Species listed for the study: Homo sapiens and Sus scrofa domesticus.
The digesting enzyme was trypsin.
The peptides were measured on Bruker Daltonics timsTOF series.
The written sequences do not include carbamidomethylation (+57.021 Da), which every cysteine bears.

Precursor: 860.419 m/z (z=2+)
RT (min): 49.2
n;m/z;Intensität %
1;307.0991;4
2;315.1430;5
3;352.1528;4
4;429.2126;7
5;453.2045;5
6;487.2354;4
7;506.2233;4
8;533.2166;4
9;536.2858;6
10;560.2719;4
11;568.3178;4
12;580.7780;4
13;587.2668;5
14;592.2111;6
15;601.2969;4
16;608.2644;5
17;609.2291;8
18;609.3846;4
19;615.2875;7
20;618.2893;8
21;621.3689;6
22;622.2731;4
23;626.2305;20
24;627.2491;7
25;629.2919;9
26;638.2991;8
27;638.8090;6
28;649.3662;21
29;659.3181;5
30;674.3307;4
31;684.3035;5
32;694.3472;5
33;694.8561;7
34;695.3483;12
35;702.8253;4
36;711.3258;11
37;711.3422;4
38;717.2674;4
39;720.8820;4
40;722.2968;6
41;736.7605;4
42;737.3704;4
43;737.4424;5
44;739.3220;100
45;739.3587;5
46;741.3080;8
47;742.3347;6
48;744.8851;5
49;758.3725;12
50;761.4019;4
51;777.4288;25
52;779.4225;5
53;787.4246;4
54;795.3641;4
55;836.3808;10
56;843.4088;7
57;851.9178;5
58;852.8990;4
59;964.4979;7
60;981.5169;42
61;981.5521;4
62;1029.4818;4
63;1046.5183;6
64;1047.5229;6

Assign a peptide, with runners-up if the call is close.
MDHQNIPPLNNLQW (confidence 99%)

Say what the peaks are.
y3-NH3	429.2126
int. PPLNN	536.2858
y4	560.2719
b10++	580.7780
b5	626.2305
b11-NH3++	629.2919
int. PPLNNL	649.3662
y5	674.3307
b12++	694.3472
a6	711.3258
b6-NH3	722.2968
y12++	737.3704
b6	739.3220
b13++	758.3725
y6	787.4246
b7	836.3808
parent-NH3++	851.9178
y8-NH3	964.4979
y8	981.5169
b9-NH3	1029.4818
b9	1046.5183
b9 isotope	1047.5229

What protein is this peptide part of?
Gastrokine-2 (GKN2, Q86XP6, Homo sapiens), residues 86 to 99.

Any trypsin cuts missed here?
None.

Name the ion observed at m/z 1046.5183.
The signal at m/z 1046.5183 is annotated b9: the first 9 residues (MDHQNIPPL), charge 1+.

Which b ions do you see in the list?
b5, b6, b7, b9, b10, b12 and b13.